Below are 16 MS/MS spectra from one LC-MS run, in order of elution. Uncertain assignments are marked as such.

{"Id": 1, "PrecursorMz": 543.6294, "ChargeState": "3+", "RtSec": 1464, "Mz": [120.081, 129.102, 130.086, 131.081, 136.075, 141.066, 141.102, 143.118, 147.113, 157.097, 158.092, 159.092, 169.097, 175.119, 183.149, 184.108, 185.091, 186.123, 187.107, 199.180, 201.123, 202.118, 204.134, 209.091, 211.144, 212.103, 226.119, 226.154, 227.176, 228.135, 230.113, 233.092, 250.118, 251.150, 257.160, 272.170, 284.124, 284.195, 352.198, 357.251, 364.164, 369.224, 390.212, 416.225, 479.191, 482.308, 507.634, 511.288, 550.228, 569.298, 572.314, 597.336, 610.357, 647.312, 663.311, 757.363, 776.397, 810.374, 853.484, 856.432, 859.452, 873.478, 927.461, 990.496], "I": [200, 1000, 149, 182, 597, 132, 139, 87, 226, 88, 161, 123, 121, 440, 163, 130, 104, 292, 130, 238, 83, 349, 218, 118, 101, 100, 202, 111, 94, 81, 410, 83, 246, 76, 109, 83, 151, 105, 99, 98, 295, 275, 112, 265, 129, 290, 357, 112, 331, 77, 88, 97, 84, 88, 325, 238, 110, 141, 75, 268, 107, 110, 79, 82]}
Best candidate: [+57.0215]-DKPLKDVIIADC[+57.0215]GK
Match confidence: 0.65
Next best: DK[+57.0215]PLKDVIIADC[+57.0215]GK (0.10)
Same sequence; the site is what is uncertain.
Assignments (best match): 147.113 y1+, 204.134 y2+, 364.164 y3+, 479.191 y4+, 550.228 y5+, 663.311 y6+, 776.397 y7+, 990.496 y9+, 511.288 b4+, 853.484 b7+, 129.102 y1-H2O+, 130.086 y1-NH3+, 186.123 y2-H2O+, 187.107 y2-NH3+, 284.124 b2-NH3+

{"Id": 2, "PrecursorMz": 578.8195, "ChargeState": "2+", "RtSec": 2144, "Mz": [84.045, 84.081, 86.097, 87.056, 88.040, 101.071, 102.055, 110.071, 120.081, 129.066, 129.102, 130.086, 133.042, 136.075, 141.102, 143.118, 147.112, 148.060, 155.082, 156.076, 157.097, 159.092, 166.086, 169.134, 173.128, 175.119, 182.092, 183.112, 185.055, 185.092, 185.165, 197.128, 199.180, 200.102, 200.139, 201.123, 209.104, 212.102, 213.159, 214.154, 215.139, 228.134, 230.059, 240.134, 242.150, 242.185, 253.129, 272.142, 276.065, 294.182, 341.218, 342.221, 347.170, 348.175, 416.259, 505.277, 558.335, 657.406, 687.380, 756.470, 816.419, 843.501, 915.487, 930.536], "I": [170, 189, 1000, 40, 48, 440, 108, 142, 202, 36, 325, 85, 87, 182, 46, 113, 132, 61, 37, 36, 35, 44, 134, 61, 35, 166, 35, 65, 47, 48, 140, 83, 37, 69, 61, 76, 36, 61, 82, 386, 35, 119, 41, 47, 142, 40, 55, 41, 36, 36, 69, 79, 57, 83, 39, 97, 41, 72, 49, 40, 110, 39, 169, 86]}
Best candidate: [+57.0215]-ALVEEALAQR
Match confidence: 0.70
Assignments: 175.119 y1+, 558.335 y5+, 687.380 y6+, 816.419 y7+, 915.487 y8+, 129.066 b1+, 242.150 b2+, 341.218 b3+, 101.071 a1+, 214.154 a2+, 84.045 Imm-E-H2O, 86.097 Imm-L/I, 102.055 Imm-E

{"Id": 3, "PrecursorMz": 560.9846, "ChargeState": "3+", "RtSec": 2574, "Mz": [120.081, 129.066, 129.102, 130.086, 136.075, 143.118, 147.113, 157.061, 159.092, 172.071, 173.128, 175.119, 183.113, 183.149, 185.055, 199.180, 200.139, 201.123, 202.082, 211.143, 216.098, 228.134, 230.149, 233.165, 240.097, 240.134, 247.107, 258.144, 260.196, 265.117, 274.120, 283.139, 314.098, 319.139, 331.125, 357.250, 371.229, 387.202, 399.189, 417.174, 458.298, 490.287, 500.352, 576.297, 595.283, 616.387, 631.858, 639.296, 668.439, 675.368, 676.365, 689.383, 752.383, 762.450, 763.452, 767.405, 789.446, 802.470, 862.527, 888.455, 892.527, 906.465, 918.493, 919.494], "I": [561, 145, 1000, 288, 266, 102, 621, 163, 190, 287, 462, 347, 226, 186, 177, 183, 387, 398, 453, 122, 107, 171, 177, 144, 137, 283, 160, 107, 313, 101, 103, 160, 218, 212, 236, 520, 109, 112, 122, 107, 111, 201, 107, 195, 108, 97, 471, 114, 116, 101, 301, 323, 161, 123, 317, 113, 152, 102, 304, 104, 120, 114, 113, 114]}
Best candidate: [+57.0215]-ISLPGQMAGTPITPLK
Match confidence: 0.35
Assignments: 147.113 y1+, 260.196 y2+, 357.250 y3+, 458.298 y4+, 668.439 y6+, 258.144 b2+, 371.229 b3+, 129.102 y1-H2O+, 130.086 y1-NH3+, 240.134 b2-H2O+, 143.118 a1+, 230.149 a2+

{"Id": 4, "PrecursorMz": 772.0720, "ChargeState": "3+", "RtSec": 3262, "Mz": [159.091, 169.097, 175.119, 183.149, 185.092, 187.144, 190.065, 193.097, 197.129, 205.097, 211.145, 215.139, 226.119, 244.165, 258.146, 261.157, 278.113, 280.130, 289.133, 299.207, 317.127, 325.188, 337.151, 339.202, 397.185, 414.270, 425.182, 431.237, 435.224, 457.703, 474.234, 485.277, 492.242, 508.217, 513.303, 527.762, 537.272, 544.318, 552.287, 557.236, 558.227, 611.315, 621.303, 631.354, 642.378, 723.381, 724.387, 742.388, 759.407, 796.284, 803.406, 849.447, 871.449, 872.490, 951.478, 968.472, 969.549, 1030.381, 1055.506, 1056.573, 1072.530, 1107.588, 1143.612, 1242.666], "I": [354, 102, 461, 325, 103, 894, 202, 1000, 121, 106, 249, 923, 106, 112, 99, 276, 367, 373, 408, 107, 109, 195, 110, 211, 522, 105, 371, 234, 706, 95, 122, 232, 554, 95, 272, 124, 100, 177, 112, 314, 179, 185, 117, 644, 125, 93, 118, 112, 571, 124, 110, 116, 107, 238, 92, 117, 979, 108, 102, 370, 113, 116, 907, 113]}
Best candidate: [+57.0215]-LKETIDNNSVSSPLQSLQQR
Match confidence: 0.60
Next best: LK[+57.0215]ETIDNNSVSSPLQSLQQR (0.10)
Same sequence; the site is what is uncertain.
Assignments (best match): 175.119 y1+, 431.237 y3+, 544.318 y4+, 631.354 y5+, 759.407 y6+, 872.490 y7+, 969.549 y8+, 485.277 y8++, 1056.573 y9+, 1143.612 y10+, 1242.666 y11+, 299.207 b2+, 642.378 b5+, 871.449 b7+, 1072.530 b9+, 742.388 y6-NH3+, 968.472 b8-NH3+, 1055.506 b9-NH3+, 527.762 b9-H2O++, 621.303 b11-NH3++, 339.202 PLQ internal

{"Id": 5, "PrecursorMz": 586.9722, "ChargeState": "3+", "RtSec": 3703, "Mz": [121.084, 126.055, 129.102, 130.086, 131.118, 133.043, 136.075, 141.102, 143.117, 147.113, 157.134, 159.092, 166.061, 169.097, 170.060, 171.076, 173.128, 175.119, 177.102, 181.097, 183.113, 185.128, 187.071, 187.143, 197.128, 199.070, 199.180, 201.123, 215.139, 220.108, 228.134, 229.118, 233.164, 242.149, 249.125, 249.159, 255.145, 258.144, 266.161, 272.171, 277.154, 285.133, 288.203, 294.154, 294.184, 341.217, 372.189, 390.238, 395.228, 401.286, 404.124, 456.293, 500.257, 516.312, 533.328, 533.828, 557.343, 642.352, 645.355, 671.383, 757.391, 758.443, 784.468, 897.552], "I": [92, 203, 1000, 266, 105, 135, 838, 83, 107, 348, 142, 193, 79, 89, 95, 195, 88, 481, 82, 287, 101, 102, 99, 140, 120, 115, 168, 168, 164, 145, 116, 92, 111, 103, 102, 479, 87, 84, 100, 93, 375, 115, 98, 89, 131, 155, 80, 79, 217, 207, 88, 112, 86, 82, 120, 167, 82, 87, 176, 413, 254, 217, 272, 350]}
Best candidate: [+57.0215]-VHFEESSKLEDLLR
Match confidence: 0.55
Next best: VH[+57.0215]FEESSKLEDLLR (0.10)
Same sequence; the site is what is uncertain.
Assignments (best match): 175.119 y1+, 288.203 y2+, 401.286 y3+, 516.312 y4+, 645.355 y5+, 758.443 y6+, 294.154 b2+, 129.102 a1+, 266.161 a2+

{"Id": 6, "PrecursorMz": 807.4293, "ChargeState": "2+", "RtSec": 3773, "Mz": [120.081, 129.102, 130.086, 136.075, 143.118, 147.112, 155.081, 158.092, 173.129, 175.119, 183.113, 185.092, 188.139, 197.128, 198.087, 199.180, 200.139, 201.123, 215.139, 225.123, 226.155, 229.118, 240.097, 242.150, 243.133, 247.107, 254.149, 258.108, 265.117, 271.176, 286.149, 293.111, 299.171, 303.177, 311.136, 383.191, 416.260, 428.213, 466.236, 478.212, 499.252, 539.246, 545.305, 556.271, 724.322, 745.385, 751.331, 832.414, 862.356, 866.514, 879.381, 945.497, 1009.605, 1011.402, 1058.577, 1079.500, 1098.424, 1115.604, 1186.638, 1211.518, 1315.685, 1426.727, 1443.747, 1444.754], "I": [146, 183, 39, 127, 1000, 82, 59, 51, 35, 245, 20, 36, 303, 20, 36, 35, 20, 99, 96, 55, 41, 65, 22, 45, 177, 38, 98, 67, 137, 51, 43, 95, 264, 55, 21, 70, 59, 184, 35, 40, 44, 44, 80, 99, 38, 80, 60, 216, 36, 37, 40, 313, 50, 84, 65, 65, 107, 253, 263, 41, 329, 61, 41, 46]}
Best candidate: [+57.0215]-LQEAGILSAEELQR
Match confidence: 0.85
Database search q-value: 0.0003
Assignments: 175.119 y1+, 303.177 y2+, 416.260 y3+, 545.305 y4+, 745.385 y6+, 832.414 y7+, 945.497 y8+, 1058.577 y9+, 1115.604 y10+, 1186.638 y11+, 1315.685 y12+, 1443.747 y13+, 299.171 b2+, 428.213 b3+, 499.252 b4+, 556.271 b5+, 158.092 y1-NH3+, 286.149 y2-NH3+, 1426.727 y13-NH3+, 539.246 b5-NH3+, 143.118 a1+, 271.176 a2+, 173.129 LS-CO internal, 183.113 LS-H2O internal, 201.123 LS internal, 215.139 EL-CO internal, 225.123 EL-H2O internal, 240.097 QE-H2O internal, 242.150 LQ internal, 243.133 EL internal, 258.108 QE internal, 1444.754 y13+ isotope

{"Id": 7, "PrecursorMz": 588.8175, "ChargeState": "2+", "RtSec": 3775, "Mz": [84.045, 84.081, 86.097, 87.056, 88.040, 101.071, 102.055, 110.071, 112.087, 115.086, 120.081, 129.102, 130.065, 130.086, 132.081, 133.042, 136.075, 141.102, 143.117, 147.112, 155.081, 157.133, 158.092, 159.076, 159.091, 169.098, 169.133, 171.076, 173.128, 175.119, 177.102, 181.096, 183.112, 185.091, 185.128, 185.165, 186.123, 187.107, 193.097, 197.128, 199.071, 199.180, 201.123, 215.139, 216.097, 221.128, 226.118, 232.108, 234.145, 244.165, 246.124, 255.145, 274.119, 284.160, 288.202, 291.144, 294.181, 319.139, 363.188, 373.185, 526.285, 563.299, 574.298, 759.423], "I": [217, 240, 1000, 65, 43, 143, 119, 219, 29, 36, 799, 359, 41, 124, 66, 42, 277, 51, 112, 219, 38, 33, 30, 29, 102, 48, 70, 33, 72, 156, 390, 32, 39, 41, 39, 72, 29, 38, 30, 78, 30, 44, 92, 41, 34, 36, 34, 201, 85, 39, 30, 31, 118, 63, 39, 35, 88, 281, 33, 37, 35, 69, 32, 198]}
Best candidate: [+57.0215]-FNVPVSLESK
Match confidence: 0.75
Assignments: 147.112 y1+, 234.145 y2+, 363.188 y3+, 563.299 y5+, 759.423 y7+, 319.139 b2+, 129.102 y1-H2O+, 130.086 y1-NH3+, 177.102 a1+, 291.144 a2+, 169.098 VS-H2O internal, 169.133 VP-CO internal, 173.128 SL-CO internal, 183.112 SL-H2O internal, 187.107 VS internal, 197.128 VP internal, 201.123 SL internal, 284.160 PVS internal, 526.285 PVSLE internal, 84.045 Imm-E-H2O, 84.081 Imm-K-NH3, 86.097 Imm-L/I, 87.056 Imm-N, 102.055 Imm-E, 120.081 Imm-F

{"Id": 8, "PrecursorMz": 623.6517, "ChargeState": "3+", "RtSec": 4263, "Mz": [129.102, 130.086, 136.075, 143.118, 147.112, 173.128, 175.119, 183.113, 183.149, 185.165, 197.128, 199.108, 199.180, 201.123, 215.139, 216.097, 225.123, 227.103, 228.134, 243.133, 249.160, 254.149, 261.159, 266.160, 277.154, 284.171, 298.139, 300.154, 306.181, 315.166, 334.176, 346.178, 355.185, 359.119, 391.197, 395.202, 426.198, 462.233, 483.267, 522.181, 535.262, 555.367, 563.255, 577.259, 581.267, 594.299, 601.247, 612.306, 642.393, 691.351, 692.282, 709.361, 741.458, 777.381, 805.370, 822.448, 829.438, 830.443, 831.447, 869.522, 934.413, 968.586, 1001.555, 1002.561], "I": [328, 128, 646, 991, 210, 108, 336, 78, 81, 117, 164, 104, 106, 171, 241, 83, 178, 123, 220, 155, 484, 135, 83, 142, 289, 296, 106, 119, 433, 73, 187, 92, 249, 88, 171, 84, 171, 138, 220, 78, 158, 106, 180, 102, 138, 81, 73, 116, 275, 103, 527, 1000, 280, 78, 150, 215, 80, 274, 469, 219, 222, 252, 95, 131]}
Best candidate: [+57.0215]-IYGADDIELLPEAQHK
Match confidence: 0.75
Assignments: 147.112 y1+, 284.171 y2+, 483.267 y4+, 612.306 y5+, 709.361 y6+, 355.185 y6++, 822.448 y7+, 334.176 b2+, 391.197 b3+, 462.233 b4+, 577.259 b5+, 692.282 b6+, 805.370 b7+, 934.413 b8+, 129.102 y1-H2O+, 130.086 y1-NH3+, 266.160 y2-H2O+, 395.202 y3-NH3+, 594.299 y5-H2O+, 691.351 y6-H2O+, 346.178 y6-H2O++, 143.118 a1+, 306.181 a2+, 199.108 PE-CO internal, 215.139 IE-CO internal, 225.123 IE-H2O internal, 227.103 PE internal, 243.133 IE internal, 298.139 PEA internal, 359.119 GADD internal, 426.198 PEAQ internal, 563.255 PEAQH internal, 136.075 Imm-Y

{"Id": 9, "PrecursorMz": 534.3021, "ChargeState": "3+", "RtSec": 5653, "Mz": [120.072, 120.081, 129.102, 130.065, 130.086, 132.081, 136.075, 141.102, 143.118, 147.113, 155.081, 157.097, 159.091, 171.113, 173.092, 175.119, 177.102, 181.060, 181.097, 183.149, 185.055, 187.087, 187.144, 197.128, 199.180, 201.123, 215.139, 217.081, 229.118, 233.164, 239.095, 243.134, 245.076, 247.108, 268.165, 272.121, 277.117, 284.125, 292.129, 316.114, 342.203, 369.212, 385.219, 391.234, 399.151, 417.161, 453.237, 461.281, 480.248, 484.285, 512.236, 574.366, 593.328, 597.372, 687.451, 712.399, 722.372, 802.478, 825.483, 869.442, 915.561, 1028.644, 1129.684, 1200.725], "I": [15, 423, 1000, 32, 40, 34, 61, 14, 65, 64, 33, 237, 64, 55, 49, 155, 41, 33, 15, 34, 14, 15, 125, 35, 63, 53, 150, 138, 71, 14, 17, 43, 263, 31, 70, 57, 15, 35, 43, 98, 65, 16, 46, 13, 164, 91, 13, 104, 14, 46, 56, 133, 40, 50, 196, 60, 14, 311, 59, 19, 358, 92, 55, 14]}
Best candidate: GVDEATIIDILTK[+57.0215]R
Match confidence: 0.75
Assignments: 175.119 y1+, 461.281 y3+, 574.366 y4+, 687.451 y5+, 802.478 y6+, 915.561 y7+, 1028.644 y8+, 1129.684 y9+, 1200.725 y10+, 157.097 b2+, 272.121 b3+, 129.102 a2+, 155.081 AT-H2O internal, 173.092 AT internal, 187.144 TI-CO internal, 197.128 TI-H2O internal, 201.123 ID-CO internal, 215.139 TI internal, 217.081 DE-CO internal, 229.118 ID internal, 245.076 DE internal, 316.114 DEA internal, 342.203 IID internal, 417.161 DEAT internal

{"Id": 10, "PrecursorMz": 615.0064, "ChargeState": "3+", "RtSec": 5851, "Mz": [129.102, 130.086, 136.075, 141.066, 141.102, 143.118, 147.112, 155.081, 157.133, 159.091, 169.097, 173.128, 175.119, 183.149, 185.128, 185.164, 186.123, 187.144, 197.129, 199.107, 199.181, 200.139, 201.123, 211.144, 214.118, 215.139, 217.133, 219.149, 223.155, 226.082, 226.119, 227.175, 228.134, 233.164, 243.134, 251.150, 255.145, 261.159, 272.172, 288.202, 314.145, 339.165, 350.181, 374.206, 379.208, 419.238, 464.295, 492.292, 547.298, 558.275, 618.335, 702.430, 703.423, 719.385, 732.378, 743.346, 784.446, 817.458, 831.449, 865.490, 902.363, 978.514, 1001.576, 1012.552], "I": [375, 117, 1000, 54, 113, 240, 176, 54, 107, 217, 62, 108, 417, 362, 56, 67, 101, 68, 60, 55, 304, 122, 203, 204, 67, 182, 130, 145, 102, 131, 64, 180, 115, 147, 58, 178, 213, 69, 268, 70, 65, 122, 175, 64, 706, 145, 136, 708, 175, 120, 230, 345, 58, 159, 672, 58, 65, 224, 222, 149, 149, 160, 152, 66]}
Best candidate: [+57.0215]-IAHIPLYFVNAQFPR
Match confidence: 0.40
Next best: IAH[+57.0215]IPLYFVNAQFPR (0.35)
Same sequence; the site is what is uncertain.
Assignments (best match): 175.119 y1+, 272.172 y2+, 419.238 y3+, 547.298 y4+, 618.335 y5+, 732.378 y6+, 831.449 y7+, 978.514 y8+, 379.208 b3+, 492.292 b4+, 702.430 b6+, 865.490 b7+, 1012.552 b8+, 255.145 y2-NH3+, 143.118 a1+, 464.295 a4+, 183.149 IP-CO internal, 186.123 VN-CO internal, 211.144 IP internal, 214.118 VN internal, 223.155 HI-CO internal, 251.150 HI internal, 314.145 NAQ internal, 374.206 PLY internal, 136.075 Imm-Y

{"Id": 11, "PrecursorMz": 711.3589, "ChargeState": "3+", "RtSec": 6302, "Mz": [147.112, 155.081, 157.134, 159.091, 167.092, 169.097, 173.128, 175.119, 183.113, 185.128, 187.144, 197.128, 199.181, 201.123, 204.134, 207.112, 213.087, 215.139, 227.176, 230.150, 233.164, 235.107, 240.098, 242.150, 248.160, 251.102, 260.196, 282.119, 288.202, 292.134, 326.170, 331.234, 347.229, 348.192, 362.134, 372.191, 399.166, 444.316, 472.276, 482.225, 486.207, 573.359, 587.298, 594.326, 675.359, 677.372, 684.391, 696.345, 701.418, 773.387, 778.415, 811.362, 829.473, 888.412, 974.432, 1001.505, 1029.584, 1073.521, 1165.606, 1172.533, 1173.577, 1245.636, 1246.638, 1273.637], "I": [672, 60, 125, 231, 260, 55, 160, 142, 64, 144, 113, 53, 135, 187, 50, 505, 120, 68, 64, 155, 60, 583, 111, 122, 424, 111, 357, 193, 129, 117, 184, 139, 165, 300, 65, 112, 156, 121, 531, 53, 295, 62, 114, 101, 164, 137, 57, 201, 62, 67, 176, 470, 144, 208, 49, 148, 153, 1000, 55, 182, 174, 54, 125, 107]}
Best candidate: [+57.0215]-HSFGPLDYESLQQELALK
Match confidence: 0.60
Next best: H[+57.0215]SFGPLDYESLQQELALK (0.15)
Same sequence; the site is what is uncertain.
Assignments (best match): 147.112 y1+, 260.196 y2+, 331.234 y3+, 444.316 y4+, 573.359 y5+, 701.418 y6+, 829.473 y7+, 1029.584 y9+, 282.119 b2+, 486.207 b4+, 292.134 b5++, 696.345 b6+, 811.362 b7+, 974.432 b8+, 684.391 y6-NH3+, 167.092 a1+, 326.170 PLD internal

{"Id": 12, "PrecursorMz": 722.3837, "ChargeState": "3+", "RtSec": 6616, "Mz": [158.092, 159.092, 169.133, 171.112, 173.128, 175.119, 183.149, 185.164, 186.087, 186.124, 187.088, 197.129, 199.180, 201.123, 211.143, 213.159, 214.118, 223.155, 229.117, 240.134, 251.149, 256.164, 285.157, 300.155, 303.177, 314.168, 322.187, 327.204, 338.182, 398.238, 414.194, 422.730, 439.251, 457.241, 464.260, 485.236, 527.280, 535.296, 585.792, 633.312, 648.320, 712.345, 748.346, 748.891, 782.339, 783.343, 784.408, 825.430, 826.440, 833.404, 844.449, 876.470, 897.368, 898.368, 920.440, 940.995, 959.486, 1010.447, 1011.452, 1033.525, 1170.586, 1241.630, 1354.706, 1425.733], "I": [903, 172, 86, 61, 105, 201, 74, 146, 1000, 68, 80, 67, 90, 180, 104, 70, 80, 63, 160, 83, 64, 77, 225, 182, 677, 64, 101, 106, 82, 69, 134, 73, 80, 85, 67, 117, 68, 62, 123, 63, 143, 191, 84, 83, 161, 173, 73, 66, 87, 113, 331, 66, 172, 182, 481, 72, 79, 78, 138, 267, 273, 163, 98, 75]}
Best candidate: [+57.0215]-GAVEALAAALAHISGATSVDQR
Match confidence: 0.70
Assignments: 175.119 y1+, 303.177 y2+, 833.404 y8+, 920.440 y9+, 1033.525 y10+, 1170.586 y11+, 585.792 y11++, 1241.630 y12+, 1354.706 y13+, 1425.733 y14+, 748.891 y15++, 784.408 y16++, 876.470 y18++, 940.995 y19++, 186.087 b2+, 285.157 b3+, 414.194 b4+, 485.236 b5+, 158.092 a2+, 457.241 a5+, 171.112 AV internal, 173.128 IS-CO internal, 201.123 IS internal, 214.118 AAA internal, 223.155 HI-CO internal, 229.117 VE internal, 251.149 HI internal, 256.164 ALA internal, 300.155 AVE internal, 314.168 EAL internal, 322.187 LAH internal, 327.204 ALAA internal, 338.182 HIS internal, 187.088 b2+ isotope

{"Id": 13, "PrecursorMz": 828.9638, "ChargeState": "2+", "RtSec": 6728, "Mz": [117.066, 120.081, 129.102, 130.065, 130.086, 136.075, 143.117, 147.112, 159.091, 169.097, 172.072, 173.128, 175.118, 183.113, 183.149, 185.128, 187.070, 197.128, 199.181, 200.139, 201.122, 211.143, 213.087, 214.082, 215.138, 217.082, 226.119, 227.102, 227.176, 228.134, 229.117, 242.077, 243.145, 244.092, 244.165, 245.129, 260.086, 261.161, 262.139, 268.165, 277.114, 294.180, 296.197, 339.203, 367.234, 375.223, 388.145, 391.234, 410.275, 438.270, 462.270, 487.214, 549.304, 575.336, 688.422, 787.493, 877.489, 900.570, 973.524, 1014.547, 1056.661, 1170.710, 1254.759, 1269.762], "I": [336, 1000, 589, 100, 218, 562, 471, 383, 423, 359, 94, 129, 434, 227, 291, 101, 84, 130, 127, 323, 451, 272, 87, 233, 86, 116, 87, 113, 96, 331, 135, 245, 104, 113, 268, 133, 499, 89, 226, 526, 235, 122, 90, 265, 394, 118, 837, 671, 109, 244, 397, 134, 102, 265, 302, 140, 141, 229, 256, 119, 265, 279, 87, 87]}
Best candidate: [+57.0215]-SDQVNGVLVLSLLDK
Match confidence: 0.75
Assignments: 147.112 y1+, 262.139 y2+, 375.223 y3+, 575.336 y5+, 688.422 y6+, 787.493 y7+, 900.570 y8+, 1056.661 y10+, 1170.710 y11+, 1269.762 y12+, 260.086 b2+, 388.145 b3+, 487.214 b4+, 129.102 y1-H2O+, 130.086 y1-NH3+, 242.077 b2-H2O+, 117.066 a1+

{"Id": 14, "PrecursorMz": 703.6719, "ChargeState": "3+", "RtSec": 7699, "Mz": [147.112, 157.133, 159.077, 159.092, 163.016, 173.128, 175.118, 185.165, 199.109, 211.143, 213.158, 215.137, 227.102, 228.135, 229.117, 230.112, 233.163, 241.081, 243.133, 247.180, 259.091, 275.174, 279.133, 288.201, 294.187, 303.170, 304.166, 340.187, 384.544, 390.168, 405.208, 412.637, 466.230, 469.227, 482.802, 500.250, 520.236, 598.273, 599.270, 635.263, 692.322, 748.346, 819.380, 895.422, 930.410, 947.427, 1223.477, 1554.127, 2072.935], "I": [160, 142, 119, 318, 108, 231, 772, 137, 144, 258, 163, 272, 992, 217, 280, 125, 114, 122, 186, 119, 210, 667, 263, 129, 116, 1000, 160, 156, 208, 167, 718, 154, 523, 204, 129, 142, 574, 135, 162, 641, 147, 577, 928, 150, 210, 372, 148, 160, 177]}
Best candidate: [+42.0106]-IFYPEIEEVQALDDTER
Match confidence: 0.90
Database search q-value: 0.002
Assignments: 175.118 y1+, 405.208 y3+, 520.236 y4+, 635.263 y5+, 748.346 y6+, 819.380 y7+, 947.427 y8+, 303.170 b2+, 466.230 b3+, 692.322 b5+, 930.410 y8-NH3+, 275.174 a2+, 199.109 PE-CO internal, 215.137 EI-CO internal, 227.102 PE internal, 228.135 VQ internal, 229.117 EV internal, 241.081 EE-H2O internal, 243.133 EI internal, 259.091 EE internal, 340.187 PEI internal, 390.168 YPE internal, 469.227 PEIE internal, 598.273 PEIEE internal

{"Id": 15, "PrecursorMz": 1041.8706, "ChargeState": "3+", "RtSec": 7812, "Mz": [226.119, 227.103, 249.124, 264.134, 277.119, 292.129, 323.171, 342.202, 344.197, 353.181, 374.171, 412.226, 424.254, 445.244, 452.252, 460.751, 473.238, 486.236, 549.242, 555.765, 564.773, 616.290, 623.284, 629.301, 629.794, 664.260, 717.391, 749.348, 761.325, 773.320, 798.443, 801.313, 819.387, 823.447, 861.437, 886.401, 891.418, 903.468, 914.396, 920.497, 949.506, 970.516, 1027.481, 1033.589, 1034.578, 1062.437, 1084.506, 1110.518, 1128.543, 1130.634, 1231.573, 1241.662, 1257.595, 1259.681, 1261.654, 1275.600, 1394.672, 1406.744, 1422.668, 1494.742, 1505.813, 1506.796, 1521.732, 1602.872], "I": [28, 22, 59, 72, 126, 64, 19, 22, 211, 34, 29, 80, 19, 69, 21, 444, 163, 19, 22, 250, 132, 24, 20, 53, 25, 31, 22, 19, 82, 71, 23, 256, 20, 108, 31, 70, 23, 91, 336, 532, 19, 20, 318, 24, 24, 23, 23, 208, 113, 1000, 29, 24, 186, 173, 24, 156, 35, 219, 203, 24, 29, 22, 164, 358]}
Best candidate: [+57.0215]-YAQDEHLITFFVPVFEPLPPQYFIR
Match confidence: 0.70
Assignments: 823.447 y6+, 412.226 y6++, 920.497 y7+, 460.751 y7++, 1033.589 y8+, 1130.634 y9+, 1259.681 y10+, 1406.744 y11+, 1505.813 y12+, 1602.872 y13+, 292.129 b2+, 664.260 b5+, 801.313 b6+, 914.396 b7+, 1027.481 b8+, 1128.543 b9+, 564.773 b9++, 1275.600 b10+, 1422.668 b11+, 1521.732 b12+, 903.468 y7-NH3+, 1241.662 y10-H2O+, 1110.518 b9-H2O+, 555.765 b9-H2O++, 1257.595 b10-H2O+, 629.301 b10-H2O++, 629.794 b10-NH3++, 264.134 a2+, 773.320 a6+, 886.401 a7+, 1394.672 a11+, 226.119 PQ internal, 227.103 EP internal, 249.124 TF internal, 277.119 FE internal, 323.171 PPQ internal, 344.197 FVP internal, 374.171 FEP internal, 473.238 PVFE internal, 486.236 PPQY internal

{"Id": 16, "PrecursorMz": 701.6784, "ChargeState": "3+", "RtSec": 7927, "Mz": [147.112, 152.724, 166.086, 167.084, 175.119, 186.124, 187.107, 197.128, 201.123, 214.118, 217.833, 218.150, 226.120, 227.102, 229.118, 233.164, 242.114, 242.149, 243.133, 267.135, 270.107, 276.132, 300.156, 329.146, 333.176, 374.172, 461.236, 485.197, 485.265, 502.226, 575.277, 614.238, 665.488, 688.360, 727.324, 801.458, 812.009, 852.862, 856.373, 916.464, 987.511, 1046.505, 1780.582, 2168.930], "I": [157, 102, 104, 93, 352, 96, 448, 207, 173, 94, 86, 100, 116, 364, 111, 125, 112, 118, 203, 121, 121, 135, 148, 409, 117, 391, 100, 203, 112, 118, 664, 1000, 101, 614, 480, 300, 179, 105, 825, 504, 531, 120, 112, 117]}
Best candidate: [+57.0215]-DPSQELEFIADILNQDAK
Match confidence: 0.75
Assignments: 147.112 y1+, 218.150 y2+, 333.176 y3+, 461.236 y4+, 575.277 y5+, 688.360 y6+, 916.464 y8+, 987.511 y9+, 270.107 b2+, 485.197 b4+, 614.238 b5+, 727.324 b6+, 856.373 b7+, 201.123 y2-NH3+, 242.114 a2+, 329.146 a3+, 229.118 DI internal, 243.133 EL internal, 300.156 IAD internal

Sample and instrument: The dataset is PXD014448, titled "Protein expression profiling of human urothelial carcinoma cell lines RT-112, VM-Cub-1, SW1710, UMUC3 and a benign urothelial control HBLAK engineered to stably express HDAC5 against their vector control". The biological material was derived from Homo sapiens. Recorded for this sample: strain: UM-UC-3; material: cultured cells; genotype: empty vector control; health: urothelial carcinoma; medium: DMEM GlutaMAX with 10% fetal calf serum. Proteolysis: trypsin. Data were collected with HCD fragmentation on Q Exactive.